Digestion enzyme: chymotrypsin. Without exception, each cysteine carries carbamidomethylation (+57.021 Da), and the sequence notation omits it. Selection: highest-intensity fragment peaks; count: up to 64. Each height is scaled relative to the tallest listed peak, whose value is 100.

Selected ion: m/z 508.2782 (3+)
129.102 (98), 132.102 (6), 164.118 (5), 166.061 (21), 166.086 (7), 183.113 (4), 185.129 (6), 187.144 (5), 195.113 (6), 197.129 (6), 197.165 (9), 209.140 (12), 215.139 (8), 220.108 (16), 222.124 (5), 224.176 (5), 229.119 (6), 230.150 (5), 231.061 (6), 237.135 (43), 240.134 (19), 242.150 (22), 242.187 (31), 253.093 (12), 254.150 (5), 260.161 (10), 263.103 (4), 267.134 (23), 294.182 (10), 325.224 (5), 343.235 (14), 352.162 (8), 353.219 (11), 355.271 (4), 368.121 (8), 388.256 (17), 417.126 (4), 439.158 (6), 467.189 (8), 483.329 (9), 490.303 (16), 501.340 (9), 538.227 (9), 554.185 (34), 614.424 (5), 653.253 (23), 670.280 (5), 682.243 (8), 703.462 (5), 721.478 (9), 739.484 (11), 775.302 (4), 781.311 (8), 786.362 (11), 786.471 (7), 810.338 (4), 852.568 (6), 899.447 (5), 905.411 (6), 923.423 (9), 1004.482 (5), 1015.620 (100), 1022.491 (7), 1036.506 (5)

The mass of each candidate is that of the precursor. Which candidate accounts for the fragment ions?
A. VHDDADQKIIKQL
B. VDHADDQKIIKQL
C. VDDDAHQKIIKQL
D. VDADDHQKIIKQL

Answer A: VHDDADQKIIKQL.

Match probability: 0.99
Fragment annotation: {"b2": 237.135, "b6": 653.253, "y2-H2O": 242.150, "y3": 388.256, "a2": 209.140, "y2": 260.161, "b5": 538.227, "y4": 501.340, "y4-H2O": 483.329, "b7": 781.311, "b3": 352.162, "b4": 467.189, "int(HDD)": 368.121, "b9": 1022.491, "y1": 132.102, "int(HDDA)": 439.158, "y5": 614.424, "b9-H2O": 1004.482, "int(DDAD)": 417.126, "int(KII)": 355.271}